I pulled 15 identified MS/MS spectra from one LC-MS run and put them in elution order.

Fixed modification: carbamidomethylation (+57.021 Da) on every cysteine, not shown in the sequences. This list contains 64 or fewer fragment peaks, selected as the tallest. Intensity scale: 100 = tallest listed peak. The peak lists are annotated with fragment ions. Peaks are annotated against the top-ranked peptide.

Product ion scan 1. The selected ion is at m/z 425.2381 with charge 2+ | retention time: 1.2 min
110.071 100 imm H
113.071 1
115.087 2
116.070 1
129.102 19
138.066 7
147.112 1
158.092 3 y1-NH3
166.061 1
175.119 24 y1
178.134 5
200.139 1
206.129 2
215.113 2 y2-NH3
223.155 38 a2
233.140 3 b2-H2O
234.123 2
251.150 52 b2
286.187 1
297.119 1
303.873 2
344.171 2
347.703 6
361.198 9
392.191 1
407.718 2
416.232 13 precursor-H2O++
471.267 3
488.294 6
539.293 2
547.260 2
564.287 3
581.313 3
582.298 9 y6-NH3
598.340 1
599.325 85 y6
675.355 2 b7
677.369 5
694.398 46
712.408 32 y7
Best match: HLGVPNGR [85%]

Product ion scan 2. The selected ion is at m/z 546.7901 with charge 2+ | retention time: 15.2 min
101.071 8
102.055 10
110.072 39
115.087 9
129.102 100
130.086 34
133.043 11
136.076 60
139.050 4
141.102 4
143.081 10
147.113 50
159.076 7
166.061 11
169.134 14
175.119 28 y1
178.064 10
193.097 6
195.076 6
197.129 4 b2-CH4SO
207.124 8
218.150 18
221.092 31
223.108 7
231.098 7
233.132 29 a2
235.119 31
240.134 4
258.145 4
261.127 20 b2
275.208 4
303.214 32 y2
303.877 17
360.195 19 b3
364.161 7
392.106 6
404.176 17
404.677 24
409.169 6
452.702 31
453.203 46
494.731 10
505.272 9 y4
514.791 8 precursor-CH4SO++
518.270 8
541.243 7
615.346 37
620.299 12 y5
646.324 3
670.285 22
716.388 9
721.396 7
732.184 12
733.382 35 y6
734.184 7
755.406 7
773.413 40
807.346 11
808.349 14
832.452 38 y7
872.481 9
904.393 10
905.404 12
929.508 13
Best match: M(+15.99)LVLDSDKR [99%]

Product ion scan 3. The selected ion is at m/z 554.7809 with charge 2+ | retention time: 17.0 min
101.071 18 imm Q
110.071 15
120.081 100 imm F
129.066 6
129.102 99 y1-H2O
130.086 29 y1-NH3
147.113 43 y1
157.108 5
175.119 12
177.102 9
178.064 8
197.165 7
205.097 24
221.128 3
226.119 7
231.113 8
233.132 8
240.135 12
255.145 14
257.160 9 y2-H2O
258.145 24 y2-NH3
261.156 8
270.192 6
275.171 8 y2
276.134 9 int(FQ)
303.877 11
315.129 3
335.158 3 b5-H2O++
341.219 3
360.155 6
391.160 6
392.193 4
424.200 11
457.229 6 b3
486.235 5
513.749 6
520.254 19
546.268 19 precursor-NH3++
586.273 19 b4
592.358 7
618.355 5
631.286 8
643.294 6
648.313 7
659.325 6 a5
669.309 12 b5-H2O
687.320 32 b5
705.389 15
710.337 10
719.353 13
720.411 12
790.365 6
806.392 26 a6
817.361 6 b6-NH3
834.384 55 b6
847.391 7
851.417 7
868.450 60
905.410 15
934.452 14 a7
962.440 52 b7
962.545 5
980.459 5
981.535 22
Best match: RWNETFQK [99%]
Likely also present: KIYSTLAGTR (2+, m/z 555.32): y1 175.119, y6 618.355, y7 705.389, y8 868.450, y9 981.535

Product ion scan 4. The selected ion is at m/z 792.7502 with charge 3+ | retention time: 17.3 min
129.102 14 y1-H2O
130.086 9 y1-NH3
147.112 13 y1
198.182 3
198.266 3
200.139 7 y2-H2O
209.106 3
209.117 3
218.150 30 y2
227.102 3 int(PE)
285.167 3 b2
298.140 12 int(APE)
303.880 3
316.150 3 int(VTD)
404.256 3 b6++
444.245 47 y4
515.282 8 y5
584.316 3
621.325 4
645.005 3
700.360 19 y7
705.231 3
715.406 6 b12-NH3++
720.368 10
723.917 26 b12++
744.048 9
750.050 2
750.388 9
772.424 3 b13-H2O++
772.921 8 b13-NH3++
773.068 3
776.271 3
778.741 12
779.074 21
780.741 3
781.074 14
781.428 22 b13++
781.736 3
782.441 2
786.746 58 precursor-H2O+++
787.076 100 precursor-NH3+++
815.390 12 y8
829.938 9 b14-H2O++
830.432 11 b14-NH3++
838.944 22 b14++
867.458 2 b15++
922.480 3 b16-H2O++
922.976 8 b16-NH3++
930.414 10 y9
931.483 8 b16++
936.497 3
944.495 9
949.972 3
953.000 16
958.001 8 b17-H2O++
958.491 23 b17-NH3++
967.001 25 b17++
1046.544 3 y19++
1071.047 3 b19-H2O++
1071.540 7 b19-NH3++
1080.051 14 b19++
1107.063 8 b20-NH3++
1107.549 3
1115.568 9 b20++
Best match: QRRPLRPQVVTDDDGQAPEAK [99%]

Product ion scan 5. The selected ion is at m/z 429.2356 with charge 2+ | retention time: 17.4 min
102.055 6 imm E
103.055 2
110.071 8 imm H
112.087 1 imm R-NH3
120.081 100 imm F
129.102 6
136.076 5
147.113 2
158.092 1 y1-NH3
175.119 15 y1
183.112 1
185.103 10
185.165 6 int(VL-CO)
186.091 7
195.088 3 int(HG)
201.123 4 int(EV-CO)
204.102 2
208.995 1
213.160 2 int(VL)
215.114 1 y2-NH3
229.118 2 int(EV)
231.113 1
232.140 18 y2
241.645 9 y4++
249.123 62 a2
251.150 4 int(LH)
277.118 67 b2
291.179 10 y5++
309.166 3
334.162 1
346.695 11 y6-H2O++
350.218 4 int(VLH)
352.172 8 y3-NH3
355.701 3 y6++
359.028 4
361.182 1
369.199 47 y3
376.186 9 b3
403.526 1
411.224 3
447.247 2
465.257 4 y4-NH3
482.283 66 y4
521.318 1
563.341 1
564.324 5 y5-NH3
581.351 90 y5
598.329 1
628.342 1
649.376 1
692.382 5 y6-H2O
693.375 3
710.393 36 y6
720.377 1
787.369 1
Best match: FEVLHGR [99%]

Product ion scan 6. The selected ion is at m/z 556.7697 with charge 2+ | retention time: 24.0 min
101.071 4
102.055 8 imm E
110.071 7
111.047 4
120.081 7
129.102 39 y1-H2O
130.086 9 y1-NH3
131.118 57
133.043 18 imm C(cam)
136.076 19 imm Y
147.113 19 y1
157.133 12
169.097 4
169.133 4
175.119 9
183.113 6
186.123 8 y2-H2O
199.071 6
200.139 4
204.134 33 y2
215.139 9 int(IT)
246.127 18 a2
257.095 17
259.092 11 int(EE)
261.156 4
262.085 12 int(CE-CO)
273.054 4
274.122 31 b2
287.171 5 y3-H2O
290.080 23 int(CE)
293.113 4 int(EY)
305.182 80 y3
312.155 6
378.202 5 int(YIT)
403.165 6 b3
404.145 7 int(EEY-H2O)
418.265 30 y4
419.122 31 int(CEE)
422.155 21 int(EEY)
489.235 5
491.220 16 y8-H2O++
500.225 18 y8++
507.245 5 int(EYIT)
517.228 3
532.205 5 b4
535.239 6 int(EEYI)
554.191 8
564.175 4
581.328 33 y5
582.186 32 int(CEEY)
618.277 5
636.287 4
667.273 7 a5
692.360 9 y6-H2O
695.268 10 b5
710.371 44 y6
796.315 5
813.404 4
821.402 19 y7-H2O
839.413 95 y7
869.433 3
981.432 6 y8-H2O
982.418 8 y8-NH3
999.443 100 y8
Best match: ICEEYITGK [99%]

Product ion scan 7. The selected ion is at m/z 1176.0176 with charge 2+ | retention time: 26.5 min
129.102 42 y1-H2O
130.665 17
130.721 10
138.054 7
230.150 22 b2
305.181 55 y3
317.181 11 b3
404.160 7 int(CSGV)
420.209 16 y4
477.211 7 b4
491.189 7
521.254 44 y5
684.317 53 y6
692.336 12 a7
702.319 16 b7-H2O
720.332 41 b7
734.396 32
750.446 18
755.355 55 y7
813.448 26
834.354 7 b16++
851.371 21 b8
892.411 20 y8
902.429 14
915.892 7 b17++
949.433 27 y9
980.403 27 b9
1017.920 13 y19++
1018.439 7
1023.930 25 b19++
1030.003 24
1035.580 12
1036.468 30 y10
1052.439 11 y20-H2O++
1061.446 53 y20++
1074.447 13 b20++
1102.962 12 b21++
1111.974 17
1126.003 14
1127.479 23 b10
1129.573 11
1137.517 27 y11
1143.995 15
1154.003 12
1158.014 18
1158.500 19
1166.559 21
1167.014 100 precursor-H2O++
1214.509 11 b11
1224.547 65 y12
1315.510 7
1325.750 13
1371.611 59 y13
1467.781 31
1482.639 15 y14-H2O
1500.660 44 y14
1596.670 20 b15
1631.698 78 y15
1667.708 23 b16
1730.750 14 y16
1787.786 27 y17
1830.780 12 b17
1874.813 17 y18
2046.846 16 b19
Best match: TKSCSGVMEFSTSGHAYTDTGK [99%]

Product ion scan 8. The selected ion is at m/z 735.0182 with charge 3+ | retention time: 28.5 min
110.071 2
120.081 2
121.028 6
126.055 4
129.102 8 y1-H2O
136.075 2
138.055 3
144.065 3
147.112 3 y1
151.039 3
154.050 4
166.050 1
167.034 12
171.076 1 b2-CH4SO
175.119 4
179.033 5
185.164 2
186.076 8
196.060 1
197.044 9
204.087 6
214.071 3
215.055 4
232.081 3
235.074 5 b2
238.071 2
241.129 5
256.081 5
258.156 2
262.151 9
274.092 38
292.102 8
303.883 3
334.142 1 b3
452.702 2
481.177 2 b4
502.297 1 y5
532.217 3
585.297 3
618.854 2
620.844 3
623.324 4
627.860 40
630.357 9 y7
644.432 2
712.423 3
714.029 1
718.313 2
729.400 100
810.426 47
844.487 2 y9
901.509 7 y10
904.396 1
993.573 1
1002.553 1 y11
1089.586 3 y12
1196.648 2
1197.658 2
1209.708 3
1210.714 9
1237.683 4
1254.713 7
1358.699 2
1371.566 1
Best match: SM(+15.99)VM(+15.99)GTKDTMSTGLTGAANVAK [85%] / SM(+15.99)VMGTKDTM(+15.99)STGLTGAANVAK [5%]

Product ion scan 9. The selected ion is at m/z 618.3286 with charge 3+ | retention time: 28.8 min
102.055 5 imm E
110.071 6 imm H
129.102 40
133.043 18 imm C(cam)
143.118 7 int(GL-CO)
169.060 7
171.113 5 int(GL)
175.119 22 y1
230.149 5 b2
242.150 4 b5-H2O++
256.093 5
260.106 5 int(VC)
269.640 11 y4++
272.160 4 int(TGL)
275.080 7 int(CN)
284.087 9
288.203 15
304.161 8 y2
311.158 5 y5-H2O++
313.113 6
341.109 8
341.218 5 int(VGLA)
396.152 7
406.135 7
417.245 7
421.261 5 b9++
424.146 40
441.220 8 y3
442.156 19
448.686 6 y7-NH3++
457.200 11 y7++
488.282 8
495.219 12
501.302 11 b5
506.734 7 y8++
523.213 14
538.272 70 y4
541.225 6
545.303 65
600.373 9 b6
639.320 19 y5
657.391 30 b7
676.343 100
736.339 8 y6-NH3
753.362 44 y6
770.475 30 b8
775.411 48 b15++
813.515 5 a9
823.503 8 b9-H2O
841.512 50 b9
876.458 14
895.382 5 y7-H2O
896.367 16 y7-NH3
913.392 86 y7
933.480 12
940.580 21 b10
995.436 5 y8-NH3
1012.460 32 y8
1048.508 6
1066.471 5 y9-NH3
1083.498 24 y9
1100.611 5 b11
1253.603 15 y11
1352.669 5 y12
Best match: KTTGLVGLAVCNTPHER [99%]

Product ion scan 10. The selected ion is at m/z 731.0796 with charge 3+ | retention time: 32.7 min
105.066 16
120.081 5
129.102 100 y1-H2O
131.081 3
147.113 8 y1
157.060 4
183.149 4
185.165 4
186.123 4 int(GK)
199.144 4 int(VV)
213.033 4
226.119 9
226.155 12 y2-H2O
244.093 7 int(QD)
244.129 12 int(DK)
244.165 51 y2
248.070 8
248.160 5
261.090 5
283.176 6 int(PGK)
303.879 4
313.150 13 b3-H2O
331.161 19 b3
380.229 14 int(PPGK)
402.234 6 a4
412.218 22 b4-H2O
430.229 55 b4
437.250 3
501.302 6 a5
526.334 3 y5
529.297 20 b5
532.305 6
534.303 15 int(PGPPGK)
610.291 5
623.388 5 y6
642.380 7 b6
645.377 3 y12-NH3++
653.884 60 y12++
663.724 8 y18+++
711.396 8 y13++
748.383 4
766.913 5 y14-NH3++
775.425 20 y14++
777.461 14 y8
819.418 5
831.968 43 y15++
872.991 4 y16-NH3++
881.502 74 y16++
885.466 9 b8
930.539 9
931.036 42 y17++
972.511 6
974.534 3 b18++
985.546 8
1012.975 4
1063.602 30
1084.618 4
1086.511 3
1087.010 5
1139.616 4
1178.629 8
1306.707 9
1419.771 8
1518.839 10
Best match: SDKVVIQDPYRLPGPPGKPK [99%]

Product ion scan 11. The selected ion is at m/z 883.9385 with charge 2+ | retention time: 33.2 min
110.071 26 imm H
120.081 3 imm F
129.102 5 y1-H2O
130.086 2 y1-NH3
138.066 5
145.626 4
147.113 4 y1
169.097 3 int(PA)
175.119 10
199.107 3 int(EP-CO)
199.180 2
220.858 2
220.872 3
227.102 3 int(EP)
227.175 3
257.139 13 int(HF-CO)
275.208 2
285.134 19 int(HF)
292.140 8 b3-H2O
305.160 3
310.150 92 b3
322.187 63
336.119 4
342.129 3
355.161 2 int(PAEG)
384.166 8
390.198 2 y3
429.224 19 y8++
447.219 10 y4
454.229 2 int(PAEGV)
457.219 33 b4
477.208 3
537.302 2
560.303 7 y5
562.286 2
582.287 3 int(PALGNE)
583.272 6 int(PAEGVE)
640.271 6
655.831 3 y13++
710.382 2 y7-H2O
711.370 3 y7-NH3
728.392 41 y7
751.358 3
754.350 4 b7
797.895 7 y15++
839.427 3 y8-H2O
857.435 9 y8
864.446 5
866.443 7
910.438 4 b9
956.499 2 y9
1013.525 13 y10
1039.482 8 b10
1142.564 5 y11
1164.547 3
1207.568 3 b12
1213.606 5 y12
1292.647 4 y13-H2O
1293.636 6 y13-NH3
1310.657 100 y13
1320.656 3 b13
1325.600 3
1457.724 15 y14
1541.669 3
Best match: TAHFPAEGVEPALGNEK [99%]

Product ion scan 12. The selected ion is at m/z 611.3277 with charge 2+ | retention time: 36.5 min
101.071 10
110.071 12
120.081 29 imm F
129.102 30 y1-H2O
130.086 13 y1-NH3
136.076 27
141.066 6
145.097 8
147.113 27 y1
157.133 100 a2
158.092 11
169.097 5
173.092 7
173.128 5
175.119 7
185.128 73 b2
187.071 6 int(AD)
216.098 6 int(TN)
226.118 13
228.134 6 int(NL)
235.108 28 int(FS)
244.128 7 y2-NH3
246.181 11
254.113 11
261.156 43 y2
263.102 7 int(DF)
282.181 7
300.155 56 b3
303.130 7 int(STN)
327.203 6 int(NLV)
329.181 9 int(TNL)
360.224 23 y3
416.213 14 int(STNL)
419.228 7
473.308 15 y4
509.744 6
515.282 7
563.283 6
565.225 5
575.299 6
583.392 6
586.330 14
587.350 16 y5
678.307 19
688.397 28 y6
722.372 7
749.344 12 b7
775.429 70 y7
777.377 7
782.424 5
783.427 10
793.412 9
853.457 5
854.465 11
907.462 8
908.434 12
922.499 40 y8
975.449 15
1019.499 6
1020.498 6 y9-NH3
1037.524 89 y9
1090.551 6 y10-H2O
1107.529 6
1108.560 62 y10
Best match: IADFSTNLVNK [99%]

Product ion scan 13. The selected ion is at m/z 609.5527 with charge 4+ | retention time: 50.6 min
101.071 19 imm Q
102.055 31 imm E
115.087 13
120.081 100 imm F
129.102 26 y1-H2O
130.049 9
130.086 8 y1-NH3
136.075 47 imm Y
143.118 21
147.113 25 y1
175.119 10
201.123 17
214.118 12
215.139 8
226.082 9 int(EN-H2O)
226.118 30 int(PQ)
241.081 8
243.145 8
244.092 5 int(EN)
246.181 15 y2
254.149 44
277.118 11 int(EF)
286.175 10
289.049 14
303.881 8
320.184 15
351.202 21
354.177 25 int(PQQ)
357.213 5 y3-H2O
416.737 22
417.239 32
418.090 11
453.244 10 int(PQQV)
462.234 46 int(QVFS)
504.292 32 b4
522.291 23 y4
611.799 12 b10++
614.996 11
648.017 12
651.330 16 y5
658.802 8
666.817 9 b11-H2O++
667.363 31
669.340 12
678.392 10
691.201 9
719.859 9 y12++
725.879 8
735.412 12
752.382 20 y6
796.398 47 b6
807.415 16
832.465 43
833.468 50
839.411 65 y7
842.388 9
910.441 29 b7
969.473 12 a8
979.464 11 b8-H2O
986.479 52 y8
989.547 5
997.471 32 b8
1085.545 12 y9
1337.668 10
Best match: IRAYYENSPQQVFSTEFEVK [99%]

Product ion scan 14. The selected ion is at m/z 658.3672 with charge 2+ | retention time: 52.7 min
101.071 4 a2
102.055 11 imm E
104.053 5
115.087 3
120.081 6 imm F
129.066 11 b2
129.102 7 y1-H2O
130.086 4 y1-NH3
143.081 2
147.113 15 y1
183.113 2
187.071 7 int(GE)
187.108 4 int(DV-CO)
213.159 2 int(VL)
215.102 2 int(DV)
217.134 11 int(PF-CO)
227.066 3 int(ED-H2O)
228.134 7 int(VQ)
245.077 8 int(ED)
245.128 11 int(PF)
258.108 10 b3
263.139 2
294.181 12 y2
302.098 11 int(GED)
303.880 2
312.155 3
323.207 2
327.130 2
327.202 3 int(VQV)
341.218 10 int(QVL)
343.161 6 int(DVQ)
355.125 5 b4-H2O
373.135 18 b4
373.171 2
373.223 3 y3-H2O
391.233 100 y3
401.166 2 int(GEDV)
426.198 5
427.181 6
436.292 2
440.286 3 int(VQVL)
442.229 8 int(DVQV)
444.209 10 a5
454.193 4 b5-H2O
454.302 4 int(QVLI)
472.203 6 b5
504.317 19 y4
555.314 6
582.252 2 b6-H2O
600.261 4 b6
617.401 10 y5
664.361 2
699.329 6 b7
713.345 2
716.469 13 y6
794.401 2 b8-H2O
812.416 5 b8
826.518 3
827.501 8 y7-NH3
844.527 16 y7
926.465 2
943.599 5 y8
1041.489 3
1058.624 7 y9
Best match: AGEDVQVLIPFK [99%]

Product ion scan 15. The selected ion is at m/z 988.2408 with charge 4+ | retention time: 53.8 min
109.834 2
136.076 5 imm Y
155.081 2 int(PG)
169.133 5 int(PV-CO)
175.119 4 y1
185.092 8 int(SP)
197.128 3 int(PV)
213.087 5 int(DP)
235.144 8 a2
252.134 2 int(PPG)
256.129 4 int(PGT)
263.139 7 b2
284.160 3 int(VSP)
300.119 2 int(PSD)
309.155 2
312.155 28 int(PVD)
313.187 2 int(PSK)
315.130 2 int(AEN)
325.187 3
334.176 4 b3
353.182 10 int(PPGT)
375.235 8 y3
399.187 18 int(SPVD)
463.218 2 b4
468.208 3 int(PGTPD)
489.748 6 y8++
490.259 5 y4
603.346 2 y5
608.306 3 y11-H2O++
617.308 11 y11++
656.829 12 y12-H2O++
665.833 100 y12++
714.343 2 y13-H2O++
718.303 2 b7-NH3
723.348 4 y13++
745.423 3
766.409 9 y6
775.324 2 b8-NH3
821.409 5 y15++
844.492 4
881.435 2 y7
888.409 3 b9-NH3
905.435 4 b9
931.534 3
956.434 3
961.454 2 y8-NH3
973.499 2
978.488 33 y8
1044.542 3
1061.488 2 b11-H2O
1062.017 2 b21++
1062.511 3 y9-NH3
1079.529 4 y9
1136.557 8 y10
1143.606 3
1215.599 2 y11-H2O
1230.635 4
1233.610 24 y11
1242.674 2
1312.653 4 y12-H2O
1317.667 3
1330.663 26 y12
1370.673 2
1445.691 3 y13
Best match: VYAENSAGLSSPSDPSKFTLAVSPVDPPGTPDYIDVTR [90%]

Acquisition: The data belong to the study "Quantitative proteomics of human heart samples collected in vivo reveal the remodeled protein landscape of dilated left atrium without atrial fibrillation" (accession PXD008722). The material is from Homo sapiens. Cleavage enzyme: trypsin. Tandem mass spectra were obtained on Q Exactive by means of HCD fragmentation.